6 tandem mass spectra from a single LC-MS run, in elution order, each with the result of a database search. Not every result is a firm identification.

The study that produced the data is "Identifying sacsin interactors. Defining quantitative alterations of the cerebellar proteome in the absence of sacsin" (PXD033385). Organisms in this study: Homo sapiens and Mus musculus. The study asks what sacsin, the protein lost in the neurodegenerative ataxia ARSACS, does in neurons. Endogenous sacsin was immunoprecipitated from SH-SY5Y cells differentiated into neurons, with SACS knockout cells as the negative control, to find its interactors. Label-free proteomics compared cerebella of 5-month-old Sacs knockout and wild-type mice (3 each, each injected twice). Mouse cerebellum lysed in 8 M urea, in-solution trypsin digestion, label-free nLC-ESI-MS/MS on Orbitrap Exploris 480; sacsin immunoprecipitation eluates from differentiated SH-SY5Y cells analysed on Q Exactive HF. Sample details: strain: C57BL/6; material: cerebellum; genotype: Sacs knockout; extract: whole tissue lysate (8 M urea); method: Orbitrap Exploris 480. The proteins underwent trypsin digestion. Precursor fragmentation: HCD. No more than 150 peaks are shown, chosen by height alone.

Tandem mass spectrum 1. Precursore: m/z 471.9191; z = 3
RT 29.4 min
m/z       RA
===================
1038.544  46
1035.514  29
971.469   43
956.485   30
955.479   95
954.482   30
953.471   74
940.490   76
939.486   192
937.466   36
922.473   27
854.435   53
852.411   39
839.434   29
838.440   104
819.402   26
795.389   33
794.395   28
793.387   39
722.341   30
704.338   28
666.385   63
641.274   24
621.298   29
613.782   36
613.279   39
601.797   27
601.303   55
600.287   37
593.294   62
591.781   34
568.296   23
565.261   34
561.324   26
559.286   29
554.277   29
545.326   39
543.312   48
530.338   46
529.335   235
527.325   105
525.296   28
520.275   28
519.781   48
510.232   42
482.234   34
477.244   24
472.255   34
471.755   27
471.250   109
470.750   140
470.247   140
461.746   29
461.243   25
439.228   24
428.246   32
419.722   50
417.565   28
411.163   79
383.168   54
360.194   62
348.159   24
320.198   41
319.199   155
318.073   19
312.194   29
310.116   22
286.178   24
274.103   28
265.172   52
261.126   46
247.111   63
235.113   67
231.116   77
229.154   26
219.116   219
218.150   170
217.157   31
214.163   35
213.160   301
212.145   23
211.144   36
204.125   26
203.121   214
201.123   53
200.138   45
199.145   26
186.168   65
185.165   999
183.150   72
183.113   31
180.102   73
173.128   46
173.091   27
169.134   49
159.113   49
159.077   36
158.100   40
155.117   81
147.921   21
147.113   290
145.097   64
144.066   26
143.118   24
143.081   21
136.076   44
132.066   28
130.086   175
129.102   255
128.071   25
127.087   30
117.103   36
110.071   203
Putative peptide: unknown

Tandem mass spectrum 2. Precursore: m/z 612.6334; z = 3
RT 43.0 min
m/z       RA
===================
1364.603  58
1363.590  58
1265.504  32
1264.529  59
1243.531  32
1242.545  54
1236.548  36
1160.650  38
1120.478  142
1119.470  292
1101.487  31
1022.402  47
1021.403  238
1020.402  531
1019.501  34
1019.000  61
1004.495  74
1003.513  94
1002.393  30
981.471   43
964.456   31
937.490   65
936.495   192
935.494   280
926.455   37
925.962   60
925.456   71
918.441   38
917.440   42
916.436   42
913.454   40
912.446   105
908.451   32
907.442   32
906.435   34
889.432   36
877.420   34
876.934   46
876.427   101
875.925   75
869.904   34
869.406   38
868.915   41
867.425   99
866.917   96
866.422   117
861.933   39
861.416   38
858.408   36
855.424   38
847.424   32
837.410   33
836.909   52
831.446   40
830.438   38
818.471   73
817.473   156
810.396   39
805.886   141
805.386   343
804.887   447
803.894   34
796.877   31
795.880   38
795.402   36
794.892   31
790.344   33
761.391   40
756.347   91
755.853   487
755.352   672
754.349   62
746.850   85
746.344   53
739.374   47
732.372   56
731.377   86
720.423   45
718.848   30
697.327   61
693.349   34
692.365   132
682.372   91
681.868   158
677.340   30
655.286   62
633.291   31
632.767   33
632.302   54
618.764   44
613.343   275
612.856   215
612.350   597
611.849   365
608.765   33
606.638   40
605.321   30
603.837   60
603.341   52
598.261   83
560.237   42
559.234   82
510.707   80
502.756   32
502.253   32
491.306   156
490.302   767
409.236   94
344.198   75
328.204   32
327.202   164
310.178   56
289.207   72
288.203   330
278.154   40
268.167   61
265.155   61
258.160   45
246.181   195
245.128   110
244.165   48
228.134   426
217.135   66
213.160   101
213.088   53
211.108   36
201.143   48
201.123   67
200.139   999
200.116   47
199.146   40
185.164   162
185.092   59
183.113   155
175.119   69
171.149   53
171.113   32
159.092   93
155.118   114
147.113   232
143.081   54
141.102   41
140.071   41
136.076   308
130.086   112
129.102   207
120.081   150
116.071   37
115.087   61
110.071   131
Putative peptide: NLVPRDNN[Deamidated]GYSDPFVK
Reliability: likely, 75%
Other possibilities: NLVPRDN[Deamidated]NGYSDPFVK (long shot, 25%)
The doubt is over which residue is modified.
Marked peaks for the first candidate: a2 at 200.139, y4 at 490.302, y13^2 at 755.352, y13^2+i at 755.853, y14^2 at 804.887, b2 at 228.134, y14^2+i at 805.386, Imm-Y at 136.076, y1 at 147.113, y1-H2O at 129.102, y2 at 246.181, b3 at 327.202, internal-LV-CO at 185.164, y4+i at 491.306, Imm-F at 120.081, y14^2+2i at 805.886, y6 at 692.365, y1-NH3 at 130.086, internal-PF at 245.128, y8 at 912.446, internal-LV at 213.160, y13^2+2i at 756.347, y13-H2O^2+i at 746.850, internal-PRDNN[Deamidated] at 598.261, internal-PFV at 344.198, internal-PF-CO at 217.135, internal-DP-CO at 185.092, b3-NH3 at 310.178, y13-H2O^2 at 746.344, internal-DP at 213.088, a2+i at 201.143, b9 at 981.471, y8+i at 913.454, y14-H2O^2 at 795.880, y7 at 855.424, b2-NH3 at 211.108, b8-H2O at 906.435, b3+i at 328.204, b8-H2O+2i at 908.451, b8-H2O+i at 907.442, b9-NH3 at 964.456

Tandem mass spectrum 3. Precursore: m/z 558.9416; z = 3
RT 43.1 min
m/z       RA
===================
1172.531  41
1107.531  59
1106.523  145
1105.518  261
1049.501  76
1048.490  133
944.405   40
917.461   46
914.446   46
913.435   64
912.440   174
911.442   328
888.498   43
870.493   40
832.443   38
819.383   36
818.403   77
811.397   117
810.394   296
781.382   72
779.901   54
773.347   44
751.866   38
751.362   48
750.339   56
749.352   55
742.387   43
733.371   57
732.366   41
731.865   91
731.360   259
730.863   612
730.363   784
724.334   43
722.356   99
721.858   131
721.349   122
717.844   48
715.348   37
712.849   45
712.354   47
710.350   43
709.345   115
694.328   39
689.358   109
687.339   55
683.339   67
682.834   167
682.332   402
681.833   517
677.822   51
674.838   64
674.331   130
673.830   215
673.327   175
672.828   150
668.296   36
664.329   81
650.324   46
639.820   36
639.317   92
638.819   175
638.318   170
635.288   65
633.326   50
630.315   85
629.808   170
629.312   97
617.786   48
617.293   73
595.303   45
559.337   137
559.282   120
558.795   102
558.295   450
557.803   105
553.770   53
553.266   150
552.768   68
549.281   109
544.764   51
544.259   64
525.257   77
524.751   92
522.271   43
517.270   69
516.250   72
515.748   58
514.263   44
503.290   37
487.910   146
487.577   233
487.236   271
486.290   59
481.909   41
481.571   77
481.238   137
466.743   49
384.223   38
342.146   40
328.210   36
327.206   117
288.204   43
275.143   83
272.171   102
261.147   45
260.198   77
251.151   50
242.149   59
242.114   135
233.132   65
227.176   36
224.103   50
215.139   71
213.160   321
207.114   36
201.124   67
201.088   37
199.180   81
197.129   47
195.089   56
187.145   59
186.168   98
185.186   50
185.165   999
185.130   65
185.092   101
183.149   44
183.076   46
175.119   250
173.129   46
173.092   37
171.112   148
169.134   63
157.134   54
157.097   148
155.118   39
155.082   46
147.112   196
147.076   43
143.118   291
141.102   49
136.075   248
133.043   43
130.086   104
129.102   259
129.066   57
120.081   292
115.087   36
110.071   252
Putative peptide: LATMPPM[Oxidation]VEGEGLASR
Reliability: long shot, 30%
Other possibilities: none
Marked peaks: y1 at 175.119, y12^2 at 629.808, precursor-NH3^3 at 553.266, y7 at 689.358, y12^2+i at 630.315, y8 at 818.403, y15^2 at 781.382, b2 at 185.130, a2 at 157.134, y9 at 917.461, b5 at 514.263, b11 at 1172.531, y5 at 503.290

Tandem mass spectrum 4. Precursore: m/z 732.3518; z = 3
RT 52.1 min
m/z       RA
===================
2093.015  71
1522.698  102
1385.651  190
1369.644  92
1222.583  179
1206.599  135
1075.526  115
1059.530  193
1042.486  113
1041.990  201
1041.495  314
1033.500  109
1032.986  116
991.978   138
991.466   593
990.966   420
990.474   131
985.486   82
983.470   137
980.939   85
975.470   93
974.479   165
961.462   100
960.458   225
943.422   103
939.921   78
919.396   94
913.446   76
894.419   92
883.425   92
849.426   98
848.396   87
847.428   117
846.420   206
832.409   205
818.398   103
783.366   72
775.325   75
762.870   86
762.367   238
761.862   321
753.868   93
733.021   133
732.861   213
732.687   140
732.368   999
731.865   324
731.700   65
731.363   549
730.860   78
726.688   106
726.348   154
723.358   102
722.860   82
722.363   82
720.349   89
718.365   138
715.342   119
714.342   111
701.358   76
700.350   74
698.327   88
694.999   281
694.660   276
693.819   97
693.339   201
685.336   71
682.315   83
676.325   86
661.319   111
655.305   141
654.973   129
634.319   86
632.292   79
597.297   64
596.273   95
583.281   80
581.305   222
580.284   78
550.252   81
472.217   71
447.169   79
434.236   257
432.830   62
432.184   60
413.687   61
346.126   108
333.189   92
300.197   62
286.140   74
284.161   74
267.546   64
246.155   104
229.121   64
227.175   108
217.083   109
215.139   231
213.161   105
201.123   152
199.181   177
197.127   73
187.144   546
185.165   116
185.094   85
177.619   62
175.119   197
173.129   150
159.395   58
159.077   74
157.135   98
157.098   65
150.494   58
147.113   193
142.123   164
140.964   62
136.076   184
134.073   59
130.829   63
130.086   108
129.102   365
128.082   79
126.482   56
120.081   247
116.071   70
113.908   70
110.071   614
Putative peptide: ITSEELH[Oxidation]YFVQNHFTSAR
Reliability: likely, 75%
Other possibilities: none
Marked peaks: Imm-H at 110.071, y16^2+i at 991.466, a2 at 187.144, y16^2 at 990.966, y12^2 at 761.862, y17^2 at 1041.495, y17^3+i at 694.999, y17^3 at 694.660, y4 at 434.236, Imm-F at 120.081, y12^2+i at 762.367, b2 at 215.139, y8 at 960.458, y5 at 581.305, y7 at 832.409, y17^2+i at 1041.990, y1 at 175.119, y9 at 1059.530, Imm-Y at 136.076, precursor-H2O^3 at 726.348, y6 at 718.365, y10 at 1206.599, y17-NH3^2 at 1032.986, y17^2+2i at 1042.486, internal-SE at 217.083, internal-SEE at 346.126, precursor-H2O^3+i at 726.688, y2 at 246.155, y13^2 at 818.398, y12 at 1522.698, y8+i at 961.462, b16^2 at 975.470, y11 at 1369.644, y3 at 333.189, y12^2+2i at 762.870, y11-H2O^2 at 676.325, internal-TSEE at 447.169, internal-SA at 159.077, y6-H2O at 700.350, b3-H2O at 284.161, b2-H2O at 197.127, y8-NH3^2 at 472.217, y11^2 at 685.336

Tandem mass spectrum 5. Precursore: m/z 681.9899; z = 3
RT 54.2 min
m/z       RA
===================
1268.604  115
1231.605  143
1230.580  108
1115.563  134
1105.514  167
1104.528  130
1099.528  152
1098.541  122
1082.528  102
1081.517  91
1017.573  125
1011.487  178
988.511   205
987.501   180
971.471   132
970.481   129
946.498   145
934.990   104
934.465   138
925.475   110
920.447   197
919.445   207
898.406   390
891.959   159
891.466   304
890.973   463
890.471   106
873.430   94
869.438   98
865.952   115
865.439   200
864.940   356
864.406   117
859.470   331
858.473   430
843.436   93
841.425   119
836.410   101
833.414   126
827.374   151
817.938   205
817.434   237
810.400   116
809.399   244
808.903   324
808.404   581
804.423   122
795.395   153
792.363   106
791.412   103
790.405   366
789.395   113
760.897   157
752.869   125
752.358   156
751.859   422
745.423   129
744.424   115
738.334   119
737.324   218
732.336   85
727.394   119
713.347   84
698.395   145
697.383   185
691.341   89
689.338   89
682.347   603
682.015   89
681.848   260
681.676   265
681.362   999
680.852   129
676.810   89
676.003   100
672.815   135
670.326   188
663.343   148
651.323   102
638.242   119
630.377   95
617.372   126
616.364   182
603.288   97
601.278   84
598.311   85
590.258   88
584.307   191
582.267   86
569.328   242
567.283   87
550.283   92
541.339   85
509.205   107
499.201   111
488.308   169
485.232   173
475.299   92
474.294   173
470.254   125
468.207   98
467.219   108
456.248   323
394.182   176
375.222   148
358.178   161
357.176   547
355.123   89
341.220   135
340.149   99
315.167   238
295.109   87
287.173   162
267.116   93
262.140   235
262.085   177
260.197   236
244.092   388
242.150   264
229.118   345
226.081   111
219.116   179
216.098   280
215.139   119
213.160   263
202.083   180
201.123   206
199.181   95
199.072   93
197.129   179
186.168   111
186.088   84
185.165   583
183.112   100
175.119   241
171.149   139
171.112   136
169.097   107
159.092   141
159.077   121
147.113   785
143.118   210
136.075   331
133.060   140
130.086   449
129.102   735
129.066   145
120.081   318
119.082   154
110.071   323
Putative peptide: M[Oxidation]FVDEVVTGQ[Deamidated]EC[Carbamidomethyl]GVVLDK as its M+2 isotope
Reliability: toss-up, 55%
Other possibilities: M[Oxidation]FVDEVVTGQEC[Carbamidomethyl]GVVLDK as its M+3 isotope (long shot, 30%)
A deamidated peptide is hard to tell from a heavier isotope of the unmodified one.
Marked peaks for the first candidate: y1 at 147.113, y1-H2O at 129.102, y1-NH3 at 130.086, y7 at 790.405, Imm-F at 120.081, y2 at 262.140, b6 at 737.324, y8 at 919.445, y8+i at 920.447, b3 at 394.182, y4 at 474.294, y10 at 1105.514, y3 at 375.222, b6+i at 738.334, b5 at 638.242, b4 at 509.205, y7+i at 791.412, y6 at 630.377, b8-CH4SO at 873.430, a2 at 267.116, y4+i at 475.299, b2 at 295.109

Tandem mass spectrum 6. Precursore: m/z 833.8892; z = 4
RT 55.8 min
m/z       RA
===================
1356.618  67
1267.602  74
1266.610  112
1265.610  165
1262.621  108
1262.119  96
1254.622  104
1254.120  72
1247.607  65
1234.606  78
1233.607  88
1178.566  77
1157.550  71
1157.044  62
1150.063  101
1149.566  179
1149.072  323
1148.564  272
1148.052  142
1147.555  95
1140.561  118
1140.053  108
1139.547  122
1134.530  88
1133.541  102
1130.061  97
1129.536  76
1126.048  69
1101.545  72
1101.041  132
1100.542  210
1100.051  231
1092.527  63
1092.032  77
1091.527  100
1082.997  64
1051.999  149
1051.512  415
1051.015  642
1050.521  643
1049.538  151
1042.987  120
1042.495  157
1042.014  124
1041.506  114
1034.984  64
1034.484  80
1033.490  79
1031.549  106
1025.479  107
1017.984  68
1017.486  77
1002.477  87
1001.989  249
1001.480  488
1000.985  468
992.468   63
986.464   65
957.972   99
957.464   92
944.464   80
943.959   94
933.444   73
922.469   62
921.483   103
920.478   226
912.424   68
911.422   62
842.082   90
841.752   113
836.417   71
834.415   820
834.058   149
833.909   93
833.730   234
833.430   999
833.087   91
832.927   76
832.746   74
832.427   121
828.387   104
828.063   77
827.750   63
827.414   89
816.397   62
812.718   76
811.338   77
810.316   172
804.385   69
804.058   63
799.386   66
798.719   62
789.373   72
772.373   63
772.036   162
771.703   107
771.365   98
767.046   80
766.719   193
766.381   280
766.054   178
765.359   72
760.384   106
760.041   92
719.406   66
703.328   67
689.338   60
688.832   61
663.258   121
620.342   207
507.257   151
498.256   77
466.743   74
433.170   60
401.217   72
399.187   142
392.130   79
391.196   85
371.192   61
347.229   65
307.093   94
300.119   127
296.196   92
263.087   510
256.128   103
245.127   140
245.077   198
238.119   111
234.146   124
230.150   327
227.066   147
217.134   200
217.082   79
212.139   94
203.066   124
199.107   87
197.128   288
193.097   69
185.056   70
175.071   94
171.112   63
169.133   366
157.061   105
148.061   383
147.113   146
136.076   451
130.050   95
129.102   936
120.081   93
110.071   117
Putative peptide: TKPFPWGDGNH[Oxidation]TLFHNPHVNPLPTGYEDE
Reliability: long shot, 10%
Other possibilities: TKPFPWGDGNHTLFH[Oxidation]NPHVNPLPTGYEDE (long shot, 10%); TKPFPWGDGNHTLFHNPHVNP[Oxidation]LPTGYEDE (long shot, 5%); TKPFPW[Oxidation]GDGNHTLFHNPHVNPLPTGYEDE (long shot, 5%)
The doubt is over which residue is modified.
Marked peaks for the first candidate: y2 at 263.087, Imm-Y at 136.076, y1 at 148.061, b2 at 230.150, y2-H2O at 245.077, y7 at 810.316, b18-H2O^2+i at 1042.014, internal-PTGYED at 663.258, Imm-H at 110.071, b18-H2O^2 at 1041.506, b22^3 at 841.752, internal-PTG-H2O at 238.119, b22^2+i at 1262.621, internal-PTG at 256.128, b19-NH3^2 at 1091.527, b22^2 at 1262.119, y1-H2O at 130.050, b2-H2O at 212.139, Imm-F at 120.081, b22^3+i at 842.082, y3 at 392.130, b19-NH3^2+i at 1092.032, b16^2 at 933.444, b20^2+i at 1157.550, b8-NH3 at 912.424, b9 at 986.464, b21^3 at 804.058, b19-NH3^2+2i at 1092.527, b20^2 at 1157.044